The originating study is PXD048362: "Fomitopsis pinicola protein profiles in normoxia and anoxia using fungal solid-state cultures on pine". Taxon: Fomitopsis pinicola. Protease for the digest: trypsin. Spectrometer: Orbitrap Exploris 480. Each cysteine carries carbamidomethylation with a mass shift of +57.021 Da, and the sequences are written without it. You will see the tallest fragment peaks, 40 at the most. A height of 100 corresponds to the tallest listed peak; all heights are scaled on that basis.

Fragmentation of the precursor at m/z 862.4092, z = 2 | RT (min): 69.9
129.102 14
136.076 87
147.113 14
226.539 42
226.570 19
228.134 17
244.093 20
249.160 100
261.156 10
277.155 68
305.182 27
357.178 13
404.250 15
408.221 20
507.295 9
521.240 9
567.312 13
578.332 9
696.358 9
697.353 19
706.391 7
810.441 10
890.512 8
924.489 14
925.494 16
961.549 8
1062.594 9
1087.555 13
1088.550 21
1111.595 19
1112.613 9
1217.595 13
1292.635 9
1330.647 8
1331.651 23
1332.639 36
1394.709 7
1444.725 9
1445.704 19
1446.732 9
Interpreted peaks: y1 (147.11), y2 (261.16), y3 (408.22), y4 (507.30), y5 (578.33), y6 (706.39), y8 (890.51), y9 (961.55), y10 (1062.59), y13^2 (697.35), y1-H2O (129.10)
Leading candidate: GDGTTDDTAALQAVFNK
Confidence: very high, 99%
Modifications: none
Formula: C72H114N20O29
Mass error: -1.3 ppm
Share of listed intensity explained: 16%
Backbone bonds with an ion: 10 of 16
Protein match: Rhamnogalacturonase A/B/Epimerase-like pectate lyase domain-containing protein (FOMPIDRAFT_68535, S8G7F5)
Protein positions: 385-401
Precursor neutral mass: 1722.804 Da